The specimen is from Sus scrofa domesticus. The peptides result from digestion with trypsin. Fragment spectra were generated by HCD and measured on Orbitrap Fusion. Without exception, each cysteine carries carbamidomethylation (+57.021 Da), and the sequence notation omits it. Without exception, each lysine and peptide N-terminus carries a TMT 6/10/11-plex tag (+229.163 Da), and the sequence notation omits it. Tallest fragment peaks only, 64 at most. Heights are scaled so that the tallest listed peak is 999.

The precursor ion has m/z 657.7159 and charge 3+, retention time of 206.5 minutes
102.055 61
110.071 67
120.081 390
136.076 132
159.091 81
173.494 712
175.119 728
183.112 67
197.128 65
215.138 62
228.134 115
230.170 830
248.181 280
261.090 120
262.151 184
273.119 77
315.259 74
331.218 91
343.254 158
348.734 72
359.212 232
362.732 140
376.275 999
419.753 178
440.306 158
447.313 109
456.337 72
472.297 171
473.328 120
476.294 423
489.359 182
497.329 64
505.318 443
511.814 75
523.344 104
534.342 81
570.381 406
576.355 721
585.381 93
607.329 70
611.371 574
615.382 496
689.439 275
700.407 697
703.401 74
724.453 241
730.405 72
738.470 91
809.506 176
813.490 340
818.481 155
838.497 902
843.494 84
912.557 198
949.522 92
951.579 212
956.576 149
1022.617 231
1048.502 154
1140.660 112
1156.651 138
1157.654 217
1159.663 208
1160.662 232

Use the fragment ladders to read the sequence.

Precursor: m/z 657.7159; charge: 3+; neutral mass: 1970.126 Da.

Starting from water plus a proton (19.018), the y series reads from the C-terminus:
y1 376.275: +357.257 = K(+229.16)
y2 505.318: +129.043 = E
y3 576.355: +71.037 = A
y4 689.439: +113.084 = L/I
y5 818.481: +129.042 = E
y6 949.522: +131.041 = M
The gap from the last y ion to the whole peptide (MH+) is 1021.61, which corresponds to a gap, left open

b series | from N-terminus | start H+ (1.007):
b2 440.306: +439.299 = a gap (could be L/I + P, after taking off the terminal +229.16, in either order)
b3 497.329: +57.023 = G
b4 611.371: +114.042 = N
b5 724.453: +113.082 = L/I
b6 838.497: +114.044 = N
b7 951.579: +113.082 = L/I
b8 1022.617: +71.038 = A

What the steps support is {439.299}GNLNLAMELAEK; they leave the rest open. L = Leu or Ile.

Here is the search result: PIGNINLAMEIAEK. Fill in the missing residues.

(tmt)-PI accounts for the 439.299 gap (calc. 439.300).
The whole peptide comes to 1970.128 Da, against 1970.126 measured.

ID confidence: near certain, 99%
Assigned peaks: 376.275: y1, 838.497: b6, 230.170: cleaved tag, 576.355: y3, 611.371: b4, 505.318: y2, 689.439: y4, 724.453: b5, 1022.617: b8, 951.579: b7, 440.306: b2, 818.481: y5, 949.522: y6, 497.329: b3, 102.055: Imm-E